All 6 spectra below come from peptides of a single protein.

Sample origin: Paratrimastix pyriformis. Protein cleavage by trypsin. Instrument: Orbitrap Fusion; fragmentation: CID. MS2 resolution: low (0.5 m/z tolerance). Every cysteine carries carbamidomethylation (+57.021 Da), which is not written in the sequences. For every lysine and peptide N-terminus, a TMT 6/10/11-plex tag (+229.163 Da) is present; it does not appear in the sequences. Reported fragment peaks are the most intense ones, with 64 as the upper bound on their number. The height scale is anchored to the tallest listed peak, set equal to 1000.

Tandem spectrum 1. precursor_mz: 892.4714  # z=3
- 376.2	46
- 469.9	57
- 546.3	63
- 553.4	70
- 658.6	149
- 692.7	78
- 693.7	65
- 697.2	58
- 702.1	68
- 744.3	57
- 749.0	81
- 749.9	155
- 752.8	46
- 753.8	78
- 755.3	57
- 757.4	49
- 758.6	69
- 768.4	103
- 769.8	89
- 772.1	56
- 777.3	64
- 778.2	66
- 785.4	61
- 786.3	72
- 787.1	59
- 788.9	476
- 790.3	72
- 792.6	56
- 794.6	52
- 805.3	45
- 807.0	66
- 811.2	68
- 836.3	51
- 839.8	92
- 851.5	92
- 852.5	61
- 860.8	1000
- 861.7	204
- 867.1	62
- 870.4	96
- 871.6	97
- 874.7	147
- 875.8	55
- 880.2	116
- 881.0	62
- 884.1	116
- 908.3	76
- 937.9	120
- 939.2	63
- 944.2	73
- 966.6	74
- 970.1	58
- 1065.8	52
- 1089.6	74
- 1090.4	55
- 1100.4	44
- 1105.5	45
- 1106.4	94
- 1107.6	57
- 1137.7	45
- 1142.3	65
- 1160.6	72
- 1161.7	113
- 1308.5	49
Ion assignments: 749.9 b13-H2O²⁺; 658.6 b11²⁺; 937.9 b7; 870.4 y16²⁺; 851.5 b15²⁺; 908.3 b16²⁺; 1089.6 y9; 1160.6 y10; 786.3 y14²⁺; 758.6 b13²⁺; 702.1 b12²⁺; 546.3 y4; 1090.4 y9+i; 1065.8 b19²⁺
Putative IDs:
#1 LALSHDAPAPLSLADLADEQGWR	very strong

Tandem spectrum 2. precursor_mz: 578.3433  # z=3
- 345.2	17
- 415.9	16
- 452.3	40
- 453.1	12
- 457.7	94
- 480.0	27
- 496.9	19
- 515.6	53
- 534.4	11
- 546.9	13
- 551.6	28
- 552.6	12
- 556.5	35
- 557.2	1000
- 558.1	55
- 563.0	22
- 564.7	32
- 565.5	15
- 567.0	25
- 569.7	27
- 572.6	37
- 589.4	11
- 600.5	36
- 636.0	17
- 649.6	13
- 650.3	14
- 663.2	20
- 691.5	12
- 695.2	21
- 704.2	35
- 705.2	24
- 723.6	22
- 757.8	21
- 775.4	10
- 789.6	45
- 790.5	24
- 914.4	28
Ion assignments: 515.6 b6²⁺; 452.3 y8²⁺; 572.6 p-H2O³⁺; 600.5 b8²⁺; 723.6 b10²⁺; 695.2 y11²⁺
Putative IDs:
#1 DKGAQAVAVM[+15.9949]LR	very strong

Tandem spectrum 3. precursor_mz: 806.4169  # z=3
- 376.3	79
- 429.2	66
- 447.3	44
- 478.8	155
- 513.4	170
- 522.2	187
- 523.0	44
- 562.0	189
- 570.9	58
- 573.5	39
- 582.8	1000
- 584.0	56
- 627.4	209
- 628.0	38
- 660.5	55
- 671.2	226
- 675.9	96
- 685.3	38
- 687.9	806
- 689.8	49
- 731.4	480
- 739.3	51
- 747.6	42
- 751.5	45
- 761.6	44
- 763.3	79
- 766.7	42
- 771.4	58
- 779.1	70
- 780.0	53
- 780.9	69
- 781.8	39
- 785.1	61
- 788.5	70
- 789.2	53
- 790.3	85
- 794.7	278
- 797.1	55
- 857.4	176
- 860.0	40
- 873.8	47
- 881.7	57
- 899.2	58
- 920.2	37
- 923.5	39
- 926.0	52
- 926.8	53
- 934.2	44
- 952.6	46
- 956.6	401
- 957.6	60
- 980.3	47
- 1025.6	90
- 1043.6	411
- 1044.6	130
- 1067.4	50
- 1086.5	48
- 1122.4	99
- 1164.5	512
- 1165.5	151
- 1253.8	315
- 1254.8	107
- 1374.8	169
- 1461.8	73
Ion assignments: 582.8 y11²⁺; 687.9 y13²⁺; 1164.5 y11; 731.4 y14²⁺; 1043.6 b7; 956.6 b6; 1253.8 b9; 627.4 b9²⁺; 857.4 b5; 1374.8 y13; 478.8 b6²⁺; 1165.5 y11+i; 1044.6 b7+i; 1254.8 b9+i; 1122.4 b19²⁺; 675.9 b10²⁺; 1025.6 b7-H2O; 763.3 y7; 1461.8 y14; 780.9 y15²⁺; 957.6 b6+i; 1067.4 y10; 1086.5 b18²⁺; 873.8 y16²⁺; 980.3 y9
Putative IDs:
#1 QLTVWVSPLPSGCSSDEVAR	very strong

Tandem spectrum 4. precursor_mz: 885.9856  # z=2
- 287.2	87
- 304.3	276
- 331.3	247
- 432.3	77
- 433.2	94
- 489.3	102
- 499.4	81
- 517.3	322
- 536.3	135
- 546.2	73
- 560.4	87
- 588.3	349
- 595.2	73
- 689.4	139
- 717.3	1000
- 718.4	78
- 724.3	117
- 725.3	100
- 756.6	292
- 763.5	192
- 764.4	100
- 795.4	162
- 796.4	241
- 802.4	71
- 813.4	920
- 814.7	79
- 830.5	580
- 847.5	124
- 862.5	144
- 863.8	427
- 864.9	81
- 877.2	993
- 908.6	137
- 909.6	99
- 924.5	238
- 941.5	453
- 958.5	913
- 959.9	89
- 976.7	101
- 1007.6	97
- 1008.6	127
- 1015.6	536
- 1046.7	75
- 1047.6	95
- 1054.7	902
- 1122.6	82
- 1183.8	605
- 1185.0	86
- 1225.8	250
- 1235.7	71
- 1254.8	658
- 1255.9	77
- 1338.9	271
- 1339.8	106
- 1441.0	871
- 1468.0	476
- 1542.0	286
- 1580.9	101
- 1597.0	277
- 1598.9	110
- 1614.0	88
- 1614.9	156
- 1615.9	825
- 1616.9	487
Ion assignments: 717.3 b4; 877.2 p-H2O²⁺; 813.4 y7; 958.5 b6; 1054.7 y9; 1441.0 y12; 1254.8 y11; 1183.8 y10; 830.5 b5; 1015.6 b7; 1468.0 b11; 941.5 y8; 588.3 b3; 517.3 b2; 756.6 y6; 1597.0 b12; 304.3 y2; 1338.9 b10; 1225.8 b9; 331.3 b1; 689.4 a4; 1339.8 b10+i; 489.3 a2; 433.2 y3; 560.4 a3; 287.2 y2-NH3; 1185.0 y10+i; 499.4 b2-H2O; 718.4 b4+i; 1255.9 y11+i; 546.2 y4; 802.4 a5
Putative IDs:
#1 TWAELQGPLLEER	very strong

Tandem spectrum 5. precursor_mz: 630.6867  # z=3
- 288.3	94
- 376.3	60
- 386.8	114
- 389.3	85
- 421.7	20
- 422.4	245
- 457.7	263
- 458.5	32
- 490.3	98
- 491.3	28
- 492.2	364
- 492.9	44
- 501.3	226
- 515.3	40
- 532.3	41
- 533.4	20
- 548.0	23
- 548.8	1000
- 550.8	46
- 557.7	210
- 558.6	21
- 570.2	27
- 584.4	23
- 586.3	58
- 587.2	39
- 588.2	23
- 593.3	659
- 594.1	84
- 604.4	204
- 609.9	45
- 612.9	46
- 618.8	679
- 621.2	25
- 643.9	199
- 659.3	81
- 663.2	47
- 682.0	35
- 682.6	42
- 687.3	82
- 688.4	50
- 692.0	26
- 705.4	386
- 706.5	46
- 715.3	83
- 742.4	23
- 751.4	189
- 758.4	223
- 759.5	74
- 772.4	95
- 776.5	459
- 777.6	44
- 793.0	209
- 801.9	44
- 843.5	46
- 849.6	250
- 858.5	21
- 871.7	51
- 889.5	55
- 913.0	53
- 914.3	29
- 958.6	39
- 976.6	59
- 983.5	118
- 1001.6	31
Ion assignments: 548.8 b10-H2O²⁺; 593.3 b11²⁺; 776.5 y7; 705.4 y6; 492.2 b9-H2O²⁺; 457.7 b8²⁺; 849.6 b16-H2O²⁺; 422.4 b7²⁺; 501.3 b9²⁺; 557.7 b10²⁺; 793.0 b15-H2O²⁺; 604.4 y5; 643.9 b12²⁺; 751.4 b14²⁺; 983.5 b9-H2O; 386.8 b6²⁺; 490.3 y4; 772.4 b6; 288.3 y2; 389.3 y3; 687.3 y14²⁺ or y6-H2O; 659.3 b5; 976.6 y9; 889.5 y8; 706.5 y6+i; 843.5 b7; 777.6 y7+i; 801.9 b15²⁺; 958.6 y9-H2O; 1001.6 b9; 491.3 y4+i
Putative IDs:
#1 EGTAAIAASLATNTTLR	very strong

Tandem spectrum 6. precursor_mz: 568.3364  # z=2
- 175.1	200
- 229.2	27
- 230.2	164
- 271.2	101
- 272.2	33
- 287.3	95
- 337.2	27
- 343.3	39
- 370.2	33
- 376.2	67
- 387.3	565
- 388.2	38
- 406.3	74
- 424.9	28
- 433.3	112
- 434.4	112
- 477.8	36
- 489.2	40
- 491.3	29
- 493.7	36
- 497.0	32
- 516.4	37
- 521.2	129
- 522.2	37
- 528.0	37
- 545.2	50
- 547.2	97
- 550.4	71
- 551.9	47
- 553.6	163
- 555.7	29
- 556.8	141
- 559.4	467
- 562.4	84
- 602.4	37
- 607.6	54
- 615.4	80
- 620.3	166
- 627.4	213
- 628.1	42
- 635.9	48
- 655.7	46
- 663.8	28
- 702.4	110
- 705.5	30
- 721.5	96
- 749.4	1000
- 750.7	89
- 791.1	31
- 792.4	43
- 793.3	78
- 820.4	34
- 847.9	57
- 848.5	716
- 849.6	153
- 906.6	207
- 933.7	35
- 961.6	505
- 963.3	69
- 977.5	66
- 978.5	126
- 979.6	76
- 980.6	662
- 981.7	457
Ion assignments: 749.4 b5; 848.5 b6; 387.3 y3; 961.6 b7; 559.4 p-H2O²⁺; 175.1 y1; 620.3 b4; 521.2 b3; 434.4 b2; 702.4 y6; 271.2 y2-NH3; 721.5 a5; 287.3 b1; 615.4 y5; 406.3 a2; 388.2 y3+i; 602.4 b4-H2O; 516.4 y4; 522.2 b3+i; 370.2 y3-NH3
Putative IDs:
#1 GFSVEVLR	very strong

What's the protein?
Ubiquitinconjugating enzyme subfamily protein (PAPYR_6789, A0ABQ8UK41).

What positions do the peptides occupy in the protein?
TWAELQGPLLEER (389-401), LALSHDAPAPLSLADLADEQGWR (613-635), GFSVEVLR (1030-1037), EGTAAIAASLATNTTLR (1128-1144), DKGAQAVAVMLR (1211-1222), QLTVWVSPLPSGCSSDEVAR (1344-1363).

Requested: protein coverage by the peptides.
6% of the sequence (93 out of 1479 residues).